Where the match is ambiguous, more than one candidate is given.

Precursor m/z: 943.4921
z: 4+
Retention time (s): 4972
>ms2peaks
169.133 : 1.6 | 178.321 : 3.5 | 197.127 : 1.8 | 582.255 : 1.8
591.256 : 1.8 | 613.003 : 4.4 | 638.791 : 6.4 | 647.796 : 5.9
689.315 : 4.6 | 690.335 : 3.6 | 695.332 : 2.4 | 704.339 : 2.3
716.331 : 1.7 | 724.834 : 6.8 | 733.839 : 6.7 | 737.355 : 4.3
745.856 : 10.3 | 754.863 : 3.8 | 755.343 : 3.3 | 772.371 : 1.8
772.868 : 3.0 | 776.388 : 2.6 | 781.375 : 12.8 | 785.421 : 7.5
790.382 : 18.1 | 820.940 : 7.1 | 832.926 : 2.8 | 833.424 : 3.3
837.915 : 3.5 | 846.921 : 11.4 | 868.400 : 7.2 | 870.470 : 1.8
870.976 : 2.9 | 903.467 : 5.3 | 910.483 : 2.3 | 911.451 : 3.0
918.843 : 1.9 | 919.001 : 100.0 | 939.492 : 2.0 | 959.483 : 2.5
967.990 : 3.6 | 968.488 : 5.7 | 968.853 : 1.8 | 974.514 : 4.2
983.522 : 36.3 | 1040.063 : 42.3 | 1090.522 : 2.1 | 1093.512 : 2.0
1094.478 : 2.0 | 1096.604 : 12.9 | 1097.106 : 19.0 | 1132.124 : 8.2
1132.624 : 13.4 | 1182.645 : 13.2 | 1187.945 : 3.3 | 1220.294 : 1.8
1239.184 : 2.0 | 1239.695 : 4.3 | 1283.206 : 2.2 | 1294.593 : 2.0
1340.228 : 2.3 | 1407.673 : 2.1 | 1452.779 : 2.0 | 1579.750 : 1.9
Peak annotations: 1090.522 -> y11; 785.421 -> y15++; 820.940 -> y16++; 870.470 -> y17++; 919.001 -> y18++; 613.003 -> y18+++; 983.522 -> y19++; 1040.063 -> y20++; 1096.604 -> y21++; 1132.124 -> y22++; 1182.645 -> y23++; 1239.184 -> y24++; 737.355 -> b8; 868.400 -> b9; 1093.512 -> b11; 1294.593 -> b13; 647.796 -> b13++; 1407.673 -> b14; 704.339 -> b14++; 754.863 -> b15++; 1579.750 -> b16; 790.382 -> b16++; 846.921 -> b17++; 903.467 -> b18++; 967.990 -> b19++; 910.483 -> y18-NH3++; 974.514 -> y19-H2O++; 638.791 -> b13-H2O++; 695.332 -> b14-H2O++; 745.856 -> b15-H2O++; 781.375 -> b16-H2O++; 837.915 -> b17-H2O++; 959.483 -> b19-NH3++; 169.133 -> int PV-CO; 197.127 -> int PV; 870.976 -> y17++ M+1; 968.488 -> b19++ M+1; 1097.106 -> y21++ M+1; 1132.624 -> y22++ M+1; 1239.695 -> y24++ M+1
Proposed peptide: LPTSGSGHMPQNSLTAILEPVAPLRLPSTSPSSSNAR
Confidence in the match: good
Other contenders: -
Molecular formula: C161H268N48O54S
Precursor mass error: -0.7 ppm
Cleavages seen: 14 of 36
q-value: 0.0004
Precursor neutral mass: 3769.939 Da
Residues whose order the peaks leave open: L1-H8, P10-Q11, N12-S13, P23-L26, P27-R37

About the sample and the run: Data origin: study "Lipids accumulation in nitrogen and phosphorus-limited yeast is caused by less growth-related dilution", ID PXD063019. Species listed for the study: Yarrowia lipolytica and Rhodotorula toruloides. Conditions of this sample: strain: IFO0880; material: cells; method: label-free data-dependent acquisition, Orbitrap Fusion Lumos. Protease: trypsin. Precursor fragmentation: HCD.